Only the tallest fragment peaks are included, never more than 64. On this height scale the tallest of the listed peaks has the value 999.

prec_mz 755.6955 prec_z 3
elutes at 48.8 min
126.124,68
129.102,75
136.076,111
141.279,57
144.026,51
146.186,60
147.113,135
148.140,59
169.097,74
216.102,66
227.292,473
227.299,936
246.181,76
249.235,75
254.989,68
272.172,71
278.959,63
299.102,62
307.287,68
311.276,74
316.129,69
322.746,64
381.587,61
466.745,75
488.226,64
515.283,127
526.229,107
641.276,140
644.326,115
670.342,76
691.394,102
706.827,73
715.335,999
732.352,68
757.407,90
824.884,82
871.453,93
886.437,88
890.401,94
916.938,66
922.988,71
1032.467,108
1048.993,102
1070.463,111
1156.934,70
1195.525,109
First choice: APSLDVHM(+15.99)DSPDINIEGPDVK
Confidence: medium
Other candidates: APSLDVHMDSP(+15.99)DINIEGPDVK, very low
The peaks do not settle the modification site.
What each peak is for the leading candidate:
y1+	147.11
y2+	246.18
y5+	515.28
y6+	644.33
y7+	757.41
y8+	871.45
y19++	1048.99
b2+	169.10
b12++	641.28
y1-H2O+	129.10
b10-H2O++	526.23

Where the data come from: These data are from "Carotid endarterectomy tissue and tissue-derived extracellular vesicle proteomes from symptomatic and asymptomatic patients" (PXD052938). The sample material stems from Homo sapiens. Digestion of the proteins employed trypsin. Fragmentation was carried out by HCD, with Orbitrap Exploris 480 as the instrument.